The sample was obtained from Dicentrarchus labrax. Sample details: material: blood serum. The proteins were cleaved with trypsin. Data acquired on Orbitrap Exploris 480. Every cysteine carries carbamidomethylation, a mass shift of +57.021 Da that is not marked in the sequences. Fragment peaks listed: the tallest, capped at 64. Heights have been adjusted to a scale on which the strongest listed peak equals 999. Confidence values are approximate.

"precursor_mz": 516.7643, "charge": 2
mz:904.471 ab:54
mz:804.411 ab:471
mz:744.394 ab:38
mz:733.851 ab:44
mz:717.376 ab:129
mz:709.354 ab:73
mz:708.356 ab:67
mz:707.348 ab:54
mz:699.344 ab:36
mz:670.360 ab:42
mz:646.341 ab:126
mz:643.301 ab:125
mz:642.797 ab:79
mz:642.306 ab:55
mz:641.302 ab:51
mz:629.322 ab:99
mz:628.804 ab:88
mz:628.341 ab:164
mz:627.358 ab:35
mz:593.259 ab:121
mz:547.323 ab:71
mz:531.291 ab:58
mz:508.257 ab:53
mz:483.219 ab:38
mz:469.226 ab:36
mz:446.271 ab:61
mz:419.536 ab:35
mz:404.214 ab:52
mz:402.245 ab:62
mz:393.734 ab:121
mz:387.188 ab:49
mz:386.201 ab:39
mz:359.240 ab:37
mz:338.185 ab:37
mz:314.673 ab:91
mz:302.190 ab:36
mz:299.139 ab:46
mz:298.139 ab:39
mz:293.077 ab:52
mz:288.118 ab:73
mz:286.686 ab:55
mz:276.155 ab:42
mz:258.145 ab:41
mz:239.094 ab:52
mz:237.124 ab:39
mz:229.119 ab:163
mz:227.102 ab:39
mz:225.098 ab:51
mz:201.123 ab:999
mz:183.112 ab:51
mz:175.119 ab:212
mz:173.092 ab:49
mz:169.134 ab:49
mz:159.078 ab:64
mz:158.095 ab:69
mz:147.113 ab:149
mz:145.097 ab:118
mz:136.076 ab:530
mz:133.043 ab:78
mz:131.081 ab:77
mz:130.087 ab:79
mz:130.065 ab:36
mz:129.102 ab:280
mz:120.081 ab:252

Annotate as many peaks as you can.
147.11 is y1 +K, 276.16 is y2 +E, 404.21 is y3 +Q, 646.34 is y5 +EL, 717.38 is y6 +A, 804.41 is y7 +S, 229.12 is b2 +DL, 387.19 is b4 +SA, 129.10 is y1-H2O, 130.09 is y1-NH3, 258.15 is y2-H2O, 386.20 is y3-H2O, 298.14 is b3-H2O, 201.12 is a2, 131.08 is internal SA-CO, 159.08 is internal SA, 288.12 is internal SAE

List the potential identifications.
DLSAELQEK - confident, 99%

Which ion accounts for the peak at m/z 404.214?
m/z 404.214 corresponds to y3, i.e. the last 3 residues (QEK), charge 1+.

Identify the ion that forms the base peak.
m/z 201.123 = a2; the first 2 residues (DL), charge 1+, minus CO.